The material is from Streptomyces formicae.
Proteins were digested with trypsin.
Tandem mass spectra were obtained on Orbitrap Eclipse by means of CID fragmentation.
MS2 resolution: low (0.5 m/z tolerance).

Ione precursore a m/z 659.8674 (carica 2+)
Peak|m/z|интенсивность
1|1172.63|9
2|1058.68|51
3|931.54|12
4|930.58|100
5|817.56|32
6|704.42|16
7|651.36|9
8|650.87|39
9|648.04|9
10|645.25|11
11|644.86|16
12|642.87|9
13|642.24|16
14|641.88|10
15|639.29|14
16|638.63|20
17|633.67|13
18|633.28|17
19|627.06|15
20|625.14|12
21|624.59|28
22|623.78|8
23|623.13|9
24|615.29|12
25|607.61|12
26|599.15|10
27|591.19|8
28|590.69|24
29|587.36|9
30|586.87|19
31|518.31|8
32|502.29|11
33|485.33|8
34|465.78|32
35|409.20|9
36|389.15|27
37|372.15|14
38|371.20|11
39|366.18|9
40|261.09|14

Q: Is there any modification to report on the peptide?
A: Yes. Reportable: a TMTpro tag on the N-terminus.

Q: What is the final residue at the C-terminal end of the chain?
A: Glutamine, i.e. Q.

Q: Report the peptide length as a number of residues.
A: 9 residues.

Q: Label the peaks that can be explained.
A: 261.09 is y2 | 389.15 is y3 | 502.29 is y4 | 615.29 is y5 | 518.31 is b2 | 704.42 is b4 | 817.56 is b5 | 930.58 is b6 | 1058.68 is b7 | 1172.63 is b8 | 371.20 is y3-H2O | 372.15 is y3-NH3 | 650.87 is parent-H2O(2+) | 931.54 is b6 M+1

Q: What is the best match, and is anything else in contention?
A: [TMTpro]-NVGELIQNQ 0.99

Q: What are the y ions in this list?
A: y2, y3, y4 and y5.

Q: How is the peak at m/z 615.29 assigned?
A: The peak at m/z 615.29 comes from y5, that is, the last 5 residues (LIQNQ), charge 1+.